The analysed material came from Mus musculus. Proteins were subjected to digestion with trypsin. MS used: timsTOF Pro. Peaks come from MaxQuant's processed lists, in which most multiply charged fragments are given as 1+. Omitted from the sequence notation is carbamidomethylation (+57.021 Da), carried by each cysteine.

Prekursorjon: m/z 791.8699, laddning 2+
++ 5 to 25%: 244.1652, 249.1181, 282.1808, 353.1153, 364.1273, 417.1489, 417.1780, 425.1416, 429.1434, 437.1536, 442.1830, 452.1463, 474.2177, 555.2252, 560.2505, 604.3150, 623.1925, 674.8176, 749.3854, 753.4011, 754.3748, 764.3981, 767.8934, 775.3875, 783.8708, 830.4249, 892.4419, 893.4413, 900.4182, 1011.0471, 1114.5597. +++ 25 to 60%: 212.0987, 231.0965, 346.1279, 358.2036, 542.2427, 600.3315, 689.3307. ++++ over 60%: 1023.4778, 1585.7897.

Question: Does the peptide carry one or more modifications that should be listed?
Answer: Negative.

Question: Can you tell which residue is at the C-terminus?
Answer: Lysine, symbol K.

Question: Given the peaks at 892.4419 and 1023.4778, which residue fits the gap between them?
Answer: The spacing of 131.0359 matches methionine (M), whose residue mass is 131.0405.

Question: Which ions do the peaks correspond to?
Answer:
| m/z | ion |
|---|---|
| 244.1652 | y2 |
| 346.1279 | b3 |
| 358.2036 | y3 |
| 542.2427 | b5-H2O |
| 560.2505 | b5 |
| 600.3315 | y5 |
| 674.8176 | y11-H2O++ |
| 892.4419 | y7 |
| 893.4413 | y7 M+1 |
| 1023.4778 | y8 |

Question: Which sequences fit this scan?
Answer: SEETLMEYLENPK
How sure: 99%

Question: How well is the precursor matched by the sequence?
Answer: Against the calculated m/z of 791.8689, the error is +1.3 ppm.

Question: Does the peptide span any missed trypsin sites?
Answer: None present.

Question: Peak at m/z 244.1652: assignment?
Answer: At m/z 244.1652: y2, corresponding to the last 2 residues (PK), charge 1+.